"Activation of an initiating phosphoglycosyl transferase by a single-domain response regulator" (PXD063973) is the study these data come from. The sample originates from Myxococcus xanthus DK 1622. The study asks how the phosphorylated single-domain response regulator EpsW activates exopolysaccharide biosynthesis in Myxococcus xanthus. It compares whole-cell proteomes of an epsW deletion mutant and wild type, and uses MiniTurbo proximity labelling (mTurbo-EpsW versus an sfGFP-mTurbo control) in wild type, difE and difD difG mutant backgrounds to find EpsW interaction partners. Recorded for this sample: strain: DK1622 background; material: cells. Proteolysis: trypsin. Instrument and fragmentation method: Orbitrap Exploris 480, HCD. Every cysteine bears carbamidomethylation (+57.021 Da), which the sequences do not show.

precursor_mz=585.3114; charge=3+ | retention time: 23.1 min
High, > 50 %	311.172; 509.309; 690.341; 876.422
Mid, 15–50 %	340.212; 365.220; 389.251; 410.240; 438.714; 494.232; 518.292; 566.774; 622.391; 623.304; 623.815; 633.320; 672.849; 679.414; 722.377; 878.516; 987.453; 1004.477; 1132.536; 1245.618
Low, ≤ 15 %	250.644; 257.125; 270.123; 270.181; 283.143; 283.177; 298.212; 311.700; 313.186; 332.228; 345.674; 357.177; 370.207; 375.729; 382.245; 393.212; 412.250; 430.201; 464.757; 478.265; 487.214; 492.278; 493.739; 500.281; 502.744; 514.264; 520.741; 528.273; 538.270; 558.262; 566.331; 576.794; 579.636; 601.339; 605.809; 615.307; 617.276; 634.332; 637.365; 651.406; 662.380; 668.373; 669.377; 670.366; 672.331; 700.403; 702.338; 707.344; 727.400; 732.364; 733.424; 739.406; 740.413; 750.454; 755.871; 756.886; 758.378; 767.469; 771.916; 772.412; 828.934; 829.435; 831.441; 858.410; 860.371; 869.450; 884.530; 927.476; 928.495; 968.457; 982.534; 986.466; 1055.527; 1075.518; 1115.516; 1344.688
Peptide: PNVVVIGAQWGDEGKGK [firm]
Modified residues: none
Elemental formula: C78H124N22O24
Explained intensity: 73%
Backbone bonds with an ion: 14 of 16
Organism: Myxococcus xanthus
Observed mass: 1752.912 Da
Peak assignments:
250.644: y5-H2O++
257.125: internal GAQ
270.181: internal VIG
283.177: a3
298.212: internal VVV
311.172: b3
313.186: internal NVV
332.228: y3
345.674: y7++
370.207: internal IGAQ
382.245: a4
389.251: y4
393.212: b4-NH3
410.240: b4
430.201: y8-NH3++
438.714: y8++
492.278: b5-NH3
493.739: y9-H2O++
494.232: y9-NH3++
500.281: y5-H2O
502.744: y9++
509.309: b5
518.292: y5
558.262: y11-NH3++
566.774: y11++
579.636: precursor-NH3+++
615.307: y6-H2O
622.391: b6
633.320: y6
662.380: b7-NH3
672.331: y7-H2O
672.849: y13++
679.414: b7
690.341: y7
722.377: y14++
733.424: b8-NH3
750.454: b8
771.916: y15++
772.412: y15++ 13C
828.934: y16++
829.435: y16++ 13C
858.410: y8-H2O
876.422: y8
878.516: b9
986.466: y9-H2O
987.453: y9-NH3
1004.477: y9
1075.518: y10
1115.516: y11-NH3
1132.536: y11
1245.618: y12
1344.688: y13